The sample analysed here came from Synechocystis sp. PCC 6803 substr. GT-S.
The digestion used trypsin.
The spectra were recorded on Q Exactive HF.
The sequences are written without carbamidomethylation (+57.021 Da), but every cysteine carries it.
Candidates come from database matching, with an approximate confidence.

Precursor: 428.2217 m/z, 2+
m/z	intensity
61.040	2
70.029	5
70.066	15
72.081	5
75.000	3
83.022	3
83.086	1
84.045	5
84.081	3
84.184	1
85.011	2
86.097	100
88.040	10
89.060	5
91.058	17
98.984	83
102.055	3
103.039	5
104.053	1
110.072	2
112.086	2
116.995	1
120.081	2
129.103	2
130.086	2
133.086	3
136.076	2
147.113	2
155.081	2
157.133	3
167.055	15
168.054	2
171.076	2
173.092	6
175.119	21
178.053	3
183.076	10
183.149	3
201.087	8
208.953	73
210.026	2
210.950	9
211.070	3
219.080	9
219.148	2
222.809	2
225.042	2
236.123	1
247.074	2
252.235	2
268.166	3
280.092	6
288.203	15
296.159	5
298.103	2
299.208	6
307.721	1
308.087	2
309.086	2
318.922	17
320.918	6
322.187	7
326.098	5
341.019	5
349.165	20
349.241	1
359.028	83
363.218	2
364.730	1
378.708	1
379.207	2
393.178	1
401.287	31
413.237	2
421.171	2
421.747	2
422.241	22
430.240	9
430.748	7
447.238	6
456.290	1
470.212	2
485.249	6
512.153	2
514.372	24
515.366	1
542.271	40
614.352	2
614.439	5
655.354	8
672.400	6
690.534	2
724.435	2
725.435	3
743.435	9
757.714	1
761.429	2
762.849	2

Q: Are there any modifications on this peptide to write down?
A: No modification to report.

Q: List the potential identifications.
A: {"EAIGYFR": "very strong, 98%"}

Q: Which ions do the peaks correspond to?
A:
m/z 84.045: E-H2O immonium
m/z 86.097: L/I immonium
m/z 102.055: a1+
m/z 112.086: R-NH3 immonium
m/z 120.081: F immonium
m/z 136.076: Y immonium
m/z 173.092: a2+
m/z 175.119: y1+
m/z 183.076: b2-H2O+
m/z 201.087: b2+
m/z 296.159: b3-H2O+
m/z 322.187: y2+
m/z 485.249: y3+
m/z 542.271: y4+
m/z 655.354: y5+

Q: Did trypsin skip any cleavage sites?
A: There are none.

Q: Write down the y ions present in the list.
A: y1, y2, y3, y4 and y5.

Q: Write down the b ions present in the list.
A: b2.

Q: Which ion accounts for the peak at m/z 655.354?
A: It is y5+ at m/z 655.354: the last 5 residues (IGYFR), charge 1+.